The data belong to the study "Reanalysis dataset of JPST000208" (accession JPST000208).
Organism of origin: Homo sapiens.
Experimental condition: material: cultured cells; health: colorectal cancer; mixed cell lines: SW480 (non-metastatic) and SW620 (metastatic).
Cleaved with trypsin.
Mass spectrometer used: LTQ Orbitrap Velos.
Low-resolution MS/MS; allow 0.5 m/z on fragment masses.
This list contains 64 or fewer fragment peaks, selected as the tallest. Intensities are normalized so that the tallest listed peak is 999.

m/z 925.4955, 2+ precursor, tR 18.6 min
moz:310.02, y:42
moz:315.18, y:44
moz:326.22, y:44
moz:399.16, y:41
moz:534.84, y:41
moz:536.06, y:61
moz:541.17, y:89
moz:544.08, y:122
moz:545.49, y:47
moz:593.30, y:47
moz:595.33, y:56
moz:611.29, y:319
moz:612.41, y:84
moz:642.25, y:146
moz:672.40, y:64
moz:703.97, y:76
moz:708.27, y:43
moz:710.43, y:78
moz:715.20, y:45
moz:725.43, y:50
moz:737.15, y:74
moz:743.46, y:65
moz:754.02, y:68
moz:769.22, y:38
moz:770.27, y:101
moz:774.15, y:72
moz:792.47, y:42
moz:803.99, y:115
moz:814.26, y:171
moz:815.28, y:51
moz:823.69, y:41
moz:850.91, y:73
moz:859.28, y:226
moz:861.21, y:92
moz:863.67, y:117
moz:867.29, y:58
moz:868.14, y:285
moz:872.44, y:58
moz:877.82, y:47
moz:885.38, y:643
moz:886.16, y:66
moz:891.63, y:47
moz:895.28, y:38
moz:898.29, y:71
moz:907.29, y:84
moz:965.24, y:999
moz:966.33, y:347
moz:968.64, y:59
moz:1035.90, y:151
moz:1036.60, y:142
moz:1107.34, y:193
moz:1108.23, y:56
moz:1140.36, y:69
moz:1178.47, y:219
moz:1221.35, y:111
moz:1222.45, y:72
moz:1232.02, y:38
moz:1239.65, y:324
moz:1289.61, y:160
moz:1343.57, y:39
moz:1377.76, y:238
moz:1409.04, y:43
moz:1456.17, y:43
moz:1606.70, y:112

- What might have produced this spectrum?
  DQTKAQAAAPASVPAQAPK (prob. 0.99)

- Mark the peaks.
  315.18 (y3) | 544.08 (b5) | 593.30 (y6-H2O) | 611.29 (y6) | 612.41 (y6 isotope) | 710.43 (y7) | 715.20 (a7) | 725.43 (b7-H2O) | 803.99 (y17²⁺ or b17²⁺) | 814.26 (b8) | 815.28 (b8 isotope) | 867.29 (b9-H2O) | 885.38 (b9) | 965.24 (y10) | 966.33 (y10 isotope) | 1036.60 (y11) | 1107.34 (y12) | 1108.23 (y12 isotope) | 1140.36 (b12) | 1178.47 (y13) | 1221.35 (b13-H2O) | 1239.65 (b13) | 1289.61 (y14-NH3) | 1377.76 (y15) | 1606.70 (b17 or y17)

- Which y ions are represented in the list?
  y3, y6, y7, y10, y11, y12, y13 and y15.

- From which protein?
  Large ribosomal subunit protein eL29 (RPL29, P47914), residues 131 to 149.

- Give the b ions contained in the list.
  b5, b8, b9, b12 and b13.

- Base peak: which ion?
  mz=965.24; ion=y10; description=the last 10 residues (PASVPAQAPK), charge 1+